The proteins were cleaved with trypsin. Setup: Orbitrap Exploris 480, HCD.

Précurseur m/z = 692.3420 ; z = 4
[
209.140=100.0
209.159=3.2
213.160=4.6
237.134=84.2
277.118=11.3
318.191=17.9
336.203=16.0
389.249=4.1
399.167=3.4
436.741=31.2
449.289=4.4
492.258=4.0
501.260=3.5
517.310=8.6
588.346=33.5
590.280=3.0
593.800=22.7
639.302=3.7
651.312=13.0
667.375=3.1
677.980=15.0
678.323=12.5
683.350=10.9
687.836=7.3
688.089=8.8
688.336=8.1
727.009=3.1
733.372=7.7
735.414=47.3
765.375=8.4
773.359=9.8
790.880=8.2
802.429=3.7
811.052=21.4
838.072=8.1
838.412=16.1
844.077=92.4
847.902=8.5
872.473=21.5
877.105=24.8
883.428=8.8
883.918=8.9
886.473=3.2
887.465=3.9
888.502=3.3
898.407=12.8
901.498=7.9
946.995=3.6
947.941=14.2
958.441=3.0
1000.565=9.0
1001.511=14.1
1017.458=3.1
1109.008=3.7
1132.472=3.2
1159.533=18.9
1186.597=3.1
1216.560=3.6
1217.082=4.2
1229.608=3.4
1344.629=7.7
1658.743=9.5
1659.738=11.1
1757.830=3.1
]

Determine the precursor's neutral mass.
The expression (m/z − 1.00728) × 4 evaluates to 2765.339 Da.

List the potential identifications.
HVVITSVDRDDLDDGGAEHFAQTIR (0.99)

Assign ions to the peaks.
a2 = 209.140; VI internal = 213.160; b2 = 237.134; b3-H2O = 318.191; b3 = 336.203; y3 = 389.249; y7(2+) = 436.741; b4 = 449.289; y8-H2O(2+) = 492.258; y8(2+) = 501.260; y4 = 517.310; y5 = 588.346; y11(2+) = 593.800; y17(3+) = 639.302; y12(2+) = 651.312; b19(3+) = 677.980; p-H2O(4+) = 687.836; p-NH3(4+) = 688.089; p-NH3(4+) iso1 = 688.336; b20(3+) = 727.009; b13(2+) = 733.372; y6 = 735.414; y14(2+) = 765.375; y21(3+) = 773.359; b14(2+) = 790.880; y22(3+) = 811.052; y23(3+) = 844.077; b16(2+) = 847.902; y7 = 872.473; y24(3+) = 877.105; b17(2+) = 883.428; b18(2+) = 947.941; y17(2+) = 958.441; y8 = 1001.511; y20(2+) = 1109.008; y21(2+) = 1159.533; y11 = 1186.597